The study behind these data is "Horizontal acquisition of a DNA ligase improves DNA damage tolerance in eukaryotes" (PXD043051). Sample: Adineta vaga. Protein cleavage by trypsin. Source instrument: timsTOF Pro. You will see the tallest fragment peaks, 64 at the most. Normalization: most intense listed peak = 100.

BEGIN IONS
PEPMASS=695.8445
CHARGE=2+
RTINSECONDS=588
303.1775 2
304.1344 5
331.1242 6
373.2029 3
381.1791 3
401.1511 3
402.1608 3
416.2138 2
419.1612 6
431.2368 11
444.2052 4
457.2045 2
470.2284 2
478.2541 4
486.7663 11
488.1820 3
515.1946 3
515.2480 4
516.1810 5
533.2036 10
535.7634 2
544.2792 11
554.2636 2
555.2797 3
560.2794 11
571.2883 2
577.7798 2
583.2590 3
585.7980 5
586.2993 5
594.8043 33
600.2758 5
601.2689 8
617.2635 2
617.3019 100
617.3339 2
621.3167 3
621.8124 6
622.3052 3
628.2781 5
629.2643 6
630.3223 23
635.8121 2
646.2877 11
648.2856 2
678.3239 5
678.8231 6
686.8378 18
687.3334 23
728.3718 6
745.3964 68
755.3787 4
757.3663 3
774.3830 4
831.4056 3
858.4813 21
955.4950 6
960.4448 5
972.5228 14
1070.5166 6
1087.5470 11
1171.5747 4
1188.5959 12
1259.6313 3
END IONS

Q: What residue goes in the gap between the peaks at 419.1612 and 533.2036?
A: Delta = 114.0424; match: asparagine (N) (residue mass 114.0429).

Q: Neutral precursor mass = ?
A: 1389.674 Da, i.e. (m/z − 1.00728) × 2.

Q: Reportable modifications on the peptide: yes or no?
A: No, there is none to report.

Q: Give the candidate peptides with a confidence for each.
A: MATDNLKGEQQR
Est. probability: 99%

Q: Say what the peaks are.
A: y(2) = 303.1775, y(3) = 431.2368, y(4) = 560.2794, y(5) = 617.3019, y(6) = 745.3964, y(6)^2+ = 373.2029, y(7) = 858.4813, y(8) = 972.5228, y(8)^2+ = 486.7663, y(9) = 1087.5470, y(9)^2+ = 544.2792, y(10) = 1188.5959, y(10)^2+ = 594.8043, y(11) = 1259.6313, y(11)^2+ = 630.3223, b(3) = 304.1344, b(4) = 419.1612, b(5) = 533.2036, b(6) = 646.2877, b(7) = 774.3830, b(8) = 831.4056, b(9) = 960.4448, y(5)-17 = 600.2758, y(6)-17 = 728.3718, y(8)-17 = 955.4950, y(8)-17^2+ = 478.2541, y(9)-17 = 1070.5166, y(9)-17^2+ = 535.7634, y(10)-17 = 1171.5747, y(10)-18^2+ = 585.7980, y(11)-18^2+ = 621.3167, y(11)-17^2+ = 621.8124, b(4)-18 = 401.1511, b(5)-18 = 515.1946, b(5)-17 = 516.1810, b(6)-18 = 628.2781, b(6)-17 = 629.2643, p-18^2+ = 686.8378, p-17^2+ = 687.3334, internal TDN = 331.1242, internal ATDN = 402.1608, y(10)-18^2+ M+1 = 586.2993

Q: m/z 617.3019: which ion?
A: The peak at m/z 617.3019 is the ion y(5), which here means the last 5 residues (GEQQR), charge 1+.

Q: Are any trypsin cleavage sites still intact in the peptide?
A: Missed cleavage count: 1; located after K7.

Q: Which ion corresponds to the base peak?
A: m/z 617.3019 is assigned as y(5), that is, the last 5 residues (GEQQR), charge 1+.